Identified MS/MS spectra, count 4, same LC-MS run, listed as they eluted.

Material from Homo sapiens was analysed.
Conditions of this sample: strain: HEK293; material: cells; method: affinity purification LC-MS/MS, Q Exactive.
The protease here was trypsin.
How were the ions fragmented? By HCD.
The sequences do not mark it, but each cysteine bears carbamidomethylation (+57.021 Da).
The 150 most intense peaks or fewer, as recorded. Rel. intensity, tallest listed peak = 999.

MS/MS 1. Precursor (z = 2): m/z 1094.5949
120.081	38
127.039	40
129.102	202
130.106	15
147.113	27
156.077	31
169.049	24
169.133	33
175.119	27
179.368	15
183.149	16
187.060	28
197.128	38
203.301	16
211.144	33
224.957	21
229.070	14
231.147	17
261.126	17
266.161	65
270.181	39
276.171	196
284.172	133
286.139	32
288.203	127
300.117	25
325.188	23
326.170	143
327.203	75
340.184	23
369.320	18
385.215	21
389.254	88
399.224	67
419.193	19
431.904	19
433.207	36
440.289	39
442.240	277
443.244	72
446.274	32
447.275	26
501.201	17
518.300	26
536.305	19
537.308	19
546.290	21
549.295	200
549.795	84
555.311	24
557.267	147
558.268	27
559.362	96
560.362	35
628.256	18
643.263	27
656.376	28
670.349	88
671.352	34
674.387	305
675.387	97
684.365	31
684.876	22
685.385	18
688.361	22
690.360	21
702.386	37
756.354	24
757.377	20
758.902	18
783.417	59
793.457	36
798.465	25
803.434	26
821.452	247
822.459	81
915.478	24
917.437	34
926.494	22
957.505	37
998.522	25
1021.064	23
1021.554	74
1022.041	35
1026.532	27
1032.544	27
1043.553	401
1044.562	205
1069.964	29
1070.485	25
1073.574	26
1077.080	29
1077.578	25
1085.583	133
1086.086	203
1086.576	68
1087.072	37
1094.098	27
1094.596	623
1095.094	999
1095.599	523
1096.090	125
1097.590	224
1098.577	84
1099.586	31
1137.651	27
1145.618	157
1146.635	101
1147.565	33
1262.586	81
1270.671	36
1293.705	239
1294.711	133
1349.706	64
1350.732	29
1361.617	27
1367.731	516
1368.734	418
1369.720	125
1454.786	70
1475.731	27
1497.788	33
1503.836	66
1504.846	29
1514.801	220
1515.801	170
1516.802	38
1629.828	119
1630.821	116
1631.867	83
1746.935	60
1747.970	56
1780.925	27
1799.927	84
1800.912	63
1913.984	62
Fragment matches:
m/z 120.08: immonium F
m/z 129.10: y1-H2O+
m/z 130.11: y1-H2O+ isotope
m/z 147.11: y1+
m/z 183.15: LP-CO internal
m/z 211.14: LP internal
m/z 261.13: PY internal
m/z 266.16: y2-H2O+
m/z 276.17: b2+
m/z 284.17: y2+
m/z 286.14: GLD internal
m/z 325.19: PNL internal
m/z 385.22: y3+
m/z 389.25: b3+
m/z 399.22: LGLD internal
m/z 433.21: GLDF internal
m/z 442.24: y4+
m/z 443.24: y4+ isotope
m/z 446.27: b4+
m/z 557.27: y5+
m/z 558.27: y5+ isotope
m/z 559.36: b5+
m/z 560.36: b5+ isotope
m/z 656.38: b6-H2O+
m/z 670.35: y6+
m/z 671.35: y6+ isotope
m/z 674.39: b6+
m/z 675.39: b6+ isotope
m/z 684.37: y12++
m/z 793.46: a7+
m/z 803.43: b7-H2O+
m/z 821.45: b7+
m/z 822.46: b7+ isotope
m/z 1021.06: y18++
m/z 1021.55: b18++
m/z 1026.53: y9-NH3+
m/z 1032.54: b9+
m/z 1043.55: y9+
m/z 1044.56: y9+ isotope
m/z 1085.58: p-H2O++
m/z 1086.09: p-NH3++
m/z 1094.60: p++
m/z 1095.09: p++ isotope
m/z 1095.60: p++ 2nd isotope
m/z 1145.62: b10+
m/z 1270.67: y11+
m/z 1349.71: y12-H2O+
m/z 1367.73: y12+
m/z 1368.73: y12+ isotope
m/z 1497.79: y13-NH3+
m/z 1514.80: y13+
m/z 1515.80: y13+ isotope
m/z 1516.80: y13+ 2nd isotope
m/z 1629.83: y14+
m/z 1630.82: y14+ isotope
m/z 1746.94: b15+
m/z 1799.93: y16+
Sequences that fit:
1. FKLGLDFPNLPYLIDGTHK: secure
Modified residues: none | Precursor error: +1.1 ppm | Explained intensity: 68% | Precursor neutral mass: 2187.175 Da | Order not fixed by the main ion series: P11-L13

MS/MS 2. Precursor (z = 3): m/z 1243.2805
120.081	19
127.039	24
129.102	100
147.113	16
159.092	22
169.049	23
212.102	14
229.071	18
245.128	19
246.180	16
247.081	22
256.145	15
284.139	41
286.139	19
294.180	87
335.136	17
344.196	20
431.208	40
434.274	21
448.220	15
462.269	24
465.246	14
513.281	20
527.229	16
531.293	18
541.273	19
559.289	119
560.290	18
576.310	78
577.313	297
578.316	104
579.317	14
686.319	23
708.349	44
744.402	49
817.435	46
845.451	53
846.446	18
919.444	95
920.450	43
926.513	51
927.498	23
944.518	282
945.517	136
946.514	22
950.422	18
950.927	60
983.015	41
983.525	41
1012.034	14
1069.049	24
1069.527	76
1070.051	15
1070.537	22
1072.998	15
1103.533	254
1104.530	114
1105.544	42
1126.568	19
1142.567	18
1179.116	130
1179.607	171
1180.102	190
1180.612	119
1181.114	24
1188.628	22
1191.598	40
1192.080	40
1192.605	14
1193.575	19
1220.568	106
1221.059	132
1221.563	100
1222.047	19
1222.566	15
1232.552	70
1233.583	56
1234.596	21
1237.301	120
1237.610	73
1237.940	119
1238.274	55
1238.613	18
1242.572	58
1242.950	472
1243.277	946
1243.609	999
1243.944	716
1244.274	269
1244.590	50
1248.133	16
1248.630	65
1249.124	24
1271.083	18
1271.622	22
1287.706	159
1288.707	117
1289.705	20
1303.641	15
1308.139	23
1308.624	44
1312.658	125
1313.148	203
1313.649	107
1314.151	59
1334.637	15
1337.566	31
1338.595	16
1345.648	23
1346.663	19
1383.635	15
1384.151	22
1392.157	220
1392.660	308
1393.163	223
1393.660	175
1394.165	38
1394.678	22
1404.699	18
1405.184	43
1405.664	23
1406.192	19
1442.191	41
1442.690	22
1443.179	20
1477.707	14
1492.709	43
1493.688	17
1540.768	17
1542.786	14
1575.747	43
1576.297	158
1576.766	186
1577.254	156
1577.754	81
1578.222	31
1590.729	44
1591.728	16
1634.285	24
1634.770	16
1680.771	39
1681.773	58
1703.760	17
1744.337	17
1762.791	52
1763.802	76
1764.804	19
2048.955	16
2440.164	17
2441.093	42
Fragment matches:
m/z 120.08: immonium F
m/z 129.10: y1-H2O+
m/z 147.11: y1+
m/z 159.09: immonium W
m/z 212.10: NP internal
m/z 245.13: PF internal
m/z 256.15: PW-CO internal
m/z 284.14: PW internal
m/z 294.18: y2+
m/z 335.14: GYN internal
m/z 344.20: VPF internal
m/z 431.21: PWF internal
m/z 434.27: a4+
m/z 448.22: IGYN internal
m/z 462.27: b4+
m/z 527.23: PSPNM internal
m/z 541.27: PISGW internal
m/z 559.29: b5-NH3+
m/z 560.29: b5-NH3+ isotope
m/z 576.31: b5+
m/z 577.31: y4+
m/z 578.32: y4+ isotope
m/z 579.32: y4+ 2nd isotope
m/z 708.35: y5+
m/z 744.40: b7+
m/z 845.45: b8+
m/z 919.44: y7+
m/z 920.45: y7+ isotope
m/z 926.51: b9-H2O+
m/z 927.50: b9-NH3+
m/z 944.52: b9+
m/z 945.52: b9+ isotope
m/z 946.51: b9+ 2nd isotope
m/z 950.42: y16++
m/z 950.93: y16++ isotope
m/z 983.02: b18++
m/z 983.53: b18++ isotope
m/z 1069.05: b20++
m/z 1103.53: y9+
m/z 1104.53: y9+ isotope
m/z 1188.63: b11+
m/z 1191.60: b22++
m/z 1220.57: y21++
m/z 1232.55: y10+
m/z 1242.95: p+++
m/z 1243.28: p+++ isotope
m/z 1243.61: p+++ 2nd isotope
m/z 1243.94: p+++ 3rd isotope
m/z 1248.13: b23++
m/z 1248.63: b23++ isotope
m/z 1249.12: b23++ 2nd isotope
m/z 1287.71: b12+
m/z 1288.71: b12+ isotope
m/z 1289.71: b12+ 2nd isotope
m/z 1303.64: b24-H2O++
m/z 1312.66: b24++
m/z 1334.64: y23-H2O++
m/z 1345.65: y11+
m/z 1383.64: y24-NH3++
m/z 1392.16: y24++
m/z 1392.66: y24++ isotope
m/z 1393.16: y24++ 2nd isotope
m/z 1393.66: y24++ 3rd isotope
m/z 1404.70: b26++
m/z 1575.75: b29++
m/z 1590.73: y13+
m/z 1591.73: y13+ isotope
m/z 1762.79: y15+
m/z 1763.80: y15+ isotope
m/z 1764.80: y15+ 2nd isotope
m/z 2440.16: y21+
Sequences that fit:
1. KIGYNPATVPFVPISGWHGDNMLEPSPNMPWFK isolated at M+1: probable
Modified residues: none | Explained intensity: 66% | Precursor neutral mass: 3726.820 Da (M+1 peak) | Order not fixed by the main ion series: K1-Y4, P6-A7, P10-F11, P13-W17, G19-D20, N21-M22, P25-S26, P27-N28, P30-W31

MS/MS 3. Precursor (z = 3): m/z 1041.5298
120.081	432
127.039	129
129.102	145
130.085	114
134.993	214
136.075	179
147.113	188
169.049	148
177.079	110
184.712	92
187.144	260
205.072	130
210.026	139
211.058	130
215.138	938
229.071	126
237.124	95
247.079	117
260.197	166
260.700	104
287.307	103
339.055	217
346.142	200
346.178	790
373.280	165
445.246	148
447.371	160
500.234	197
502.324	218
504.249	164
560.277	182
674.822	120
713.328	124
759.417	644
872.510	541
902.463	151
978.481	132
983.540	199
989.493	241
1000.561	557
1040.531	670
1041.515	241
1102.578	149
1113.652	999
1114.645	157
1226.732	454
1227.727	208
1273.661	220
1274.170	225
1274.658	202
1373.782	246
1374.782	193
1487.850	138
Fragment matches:
m/z 120.08: immonium F
m/z 129.10: y1-H2O+
m/z 130.09: y1-NH3+
m/z 136.08: immonium Y
m/z 147.11: y1+
m/z 187.14: y3++
m/z 215.14: b2+
m/z 260.20: y2+
m/z 346.14: MVD internal
m/z 346.18: b3+
m/z 373.28: y3+
m/z 445.25: b4+
m/z 500.23: LQEE internal
m/z 502.32: y4+
m/z 560.28: b5+
m/z 759.42: y6+
m/z 872.51: y7+
m/z 983.54: y8-NH3+
m/z 1000.56: y8+
m/z 1113.65: y9+
m/z 1226.73: y10+
m/z 1227.73: y10+ isotope
m/z 1373.78: y11+
m/z 1374.78: y11+ isotope
m/z 1487.85: y12+
Sequences that fit:
1. TLMVDPSQEVQENYNFLLQLQEELLK isolated at M+1: probable
Modified residues: none | Explained intensity: 64% | Precursor neutral mass: 3121.568 Da (M+1 peak) | Order not fixed by the main ion series: T1-L2, P6-Y14, Q21-E22

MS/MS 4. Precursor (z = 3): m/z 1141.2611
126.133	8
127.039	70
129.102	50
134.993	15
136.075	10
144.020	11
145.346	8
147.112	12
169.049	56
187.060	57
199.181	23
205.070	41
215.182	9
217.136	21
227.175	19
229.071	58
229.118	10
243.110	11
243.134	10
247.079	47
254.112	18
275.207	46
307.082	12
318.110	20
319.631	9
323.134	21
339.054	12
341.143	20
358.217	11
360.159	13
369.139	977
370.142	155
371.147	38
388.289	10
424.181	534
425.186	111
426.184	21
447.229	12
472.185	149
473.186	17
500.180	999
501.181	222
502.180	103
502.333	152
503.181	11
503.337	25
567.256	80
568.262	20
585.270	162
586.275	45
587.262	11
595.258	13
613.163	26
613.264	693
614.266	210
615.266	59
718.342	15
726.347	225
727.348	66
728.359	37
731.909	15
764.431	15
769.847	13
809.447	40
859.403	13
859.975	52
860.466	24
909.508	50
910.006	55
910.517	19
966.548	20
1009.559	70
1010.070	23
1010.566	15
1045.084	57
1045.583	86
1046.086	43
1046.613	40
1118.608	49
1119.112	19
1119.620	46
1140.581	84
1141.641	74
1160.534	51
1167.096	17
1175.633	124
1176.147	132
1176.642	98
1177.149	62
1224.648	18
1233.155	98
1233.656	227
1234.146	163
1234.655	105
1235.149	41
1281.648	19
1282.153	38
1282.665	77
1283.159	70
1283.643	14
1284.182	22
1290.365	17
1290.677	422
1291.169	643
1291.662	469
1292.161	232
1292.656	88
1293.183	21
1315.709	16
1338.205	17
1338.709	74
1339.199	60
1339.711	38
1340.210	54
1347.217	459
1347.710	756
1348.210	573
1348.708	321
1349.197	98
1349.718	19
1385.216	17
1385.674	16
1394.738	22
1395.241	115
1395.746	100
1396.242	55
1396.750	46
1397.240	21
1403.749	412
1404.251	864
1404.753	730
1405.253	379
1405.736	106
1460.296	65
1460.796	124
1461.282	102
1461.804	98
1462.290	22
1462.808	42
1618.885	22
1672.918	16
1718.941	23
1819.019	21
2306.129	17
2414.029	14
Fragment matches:
m/z 129.10: y1-H2O+
m/z 147.11: y1+
m/z 275.21: y2+
m/z 318.11: ADM internal
m/z 358.22: MIL internal
m/z 360.16: DMI internal
m/z 388.29: y3+
m/z 502.33: y4+
m/z 503.34: y4+ isotope
m/z 764.43: y6+
m/z 809.45: y14++
m/z 859.98: y15++
m/z 909.51: y16++
m/z 910.01: y16++ isotope
m/z 1009.56: y18++
m/z 1045.08: y19++
m/z 1045.58: y19++ isotope
m/z 1046.09: y19++ 2nd isotope
m/z 1118.61: y20++
m/z 1119.11: y20++ isotope
m/z 1119.62: y20++ 2nd isotope
m/z 1175.63: y21++
m/z 1224.65: y22-NH3++
m/z 1233.16: y22++
m/z 1233.66: y22++ isotope
m/z 1234.15: y22++ 2nd isotope
m/z 1234.66: y22++ 3rd isotope
m/z 1281.65: y23-H2O++
m/z 1282.15: y23-NH3++
m/z 1282.67: y23-NH3++ isotope
m/z 1283.16: y23-NH3++ 2nd isotope
m/z 1290.68: y23++
m/z 1291.17: y23++ isotope
m/z 1291.66: y23++ 2nd isotope
m/z 1292.16: y23++ 3rd isotope
m/z 1338.21: y24-H2O++
m/z 1338.71: y24-NH3++
m/z 1339.20: y24-NH3++ isotope
m/z 1339.71: y24-NH3++ 2nd isotope
m/z 1340.21: y24-NH3++ 3rd isotope
m/z 1347.22: y24++
m/z 1347.71: y24++ isotope
m/z 1348.21: y24++ 2nd isotope
m/z 1348.71: y24++ 3rd isotope
m/z 1394.74: y25-H2O++
m/z 1395.24: y25-NH3++
m/z 1395.75: y25-NH3++ isotope
m/z 1396.24: y25-NH3++ 2nd isotope
m/z 1396.75: y25-NH3++ 3rd isotope
m/z 1403.75: y25++
m/z 1404.25: y25++ isotope
m/z 1404.75: y25++ 2nd isotope
m/z 1405.25: y25++ 3rd isotope
m/z 1460.30: y26++
m/z 1460.80: y26++ isotope
m/z 1718.94: y15+
Sequences that fit:
1. NAADMILLDDNFASIVTGVEQ(+0.98)GRLIFDNLKK: secure
Modified residues: deamidation on Q21 | Precursor error: +0.5 ppm | Explained intensity: 56% | Precursor neutral mass: 3420.761 Da | Order not fixed by the main ion series: N1-M5, S14-I15, G18-I25, F26-D27